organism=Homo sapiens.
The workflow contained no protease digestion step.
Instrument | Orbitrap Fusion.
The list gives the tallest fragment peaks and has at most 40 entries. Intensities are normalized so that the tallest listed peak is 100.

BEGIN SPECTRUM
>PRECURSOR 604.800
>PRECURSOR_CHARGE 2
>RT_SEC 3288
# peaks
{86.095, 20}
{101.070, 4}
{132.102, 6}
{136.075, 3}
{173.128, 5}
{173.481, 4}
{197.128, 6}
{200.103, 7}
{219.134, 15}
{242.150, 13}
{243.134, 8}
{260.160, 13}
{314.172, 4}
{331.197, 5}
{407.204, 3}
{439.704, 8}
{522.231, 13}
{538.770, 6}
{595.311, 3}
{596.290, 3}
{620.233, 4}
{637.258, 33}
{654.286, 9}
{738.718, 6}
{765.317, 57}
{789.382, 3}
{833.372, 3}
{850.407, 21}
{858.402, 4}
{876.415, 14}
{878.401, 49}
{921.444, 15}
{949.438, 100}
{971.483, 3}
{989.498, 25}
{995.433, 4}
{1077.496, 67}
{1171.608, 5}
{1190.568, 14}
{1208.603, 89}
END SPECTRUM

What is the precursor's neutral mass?
That works out to 1207.585 Da: (m/z − 1.00728) × 2.

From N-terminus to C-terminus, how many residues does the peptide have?
Length: 10 residues.

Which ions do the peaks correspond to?
132.102 = y_1 +I, 260.160 = y_2 +Q, 331.197 = y_3 +A, 407.204 = b_3 +RSY, 522.231 = b_4 +D, 637.258 = b_5 +D, 765.317 = b_6 +Q, 878.401 = b_7 +L, 439.704 = b_7++, 949.438 = b_8 +A, 1077.496 = b_9 +Q, 242.150 = y_2-H2O, 243.134 = y_2-NH3, 314.172 = y_3-NH3, 620.233 = b_5-NH3, 850.407 = a_7, 921.444 = a_8, 596.290 = precursor-NH3++, 200.103 = internal AQ, 86.095 = imm. L/I, 101.070 = imm. Q, 136.075 = imm. Y

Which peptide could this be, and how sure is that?
RSYDDQLAQI
Est. probability: 0.99
Other candidates: none in contention

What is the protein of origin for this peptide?
Mitochondrial assembly of ribosomal large subunit protein 1 (MALSU1, Q96EH3), residues 197 to 206.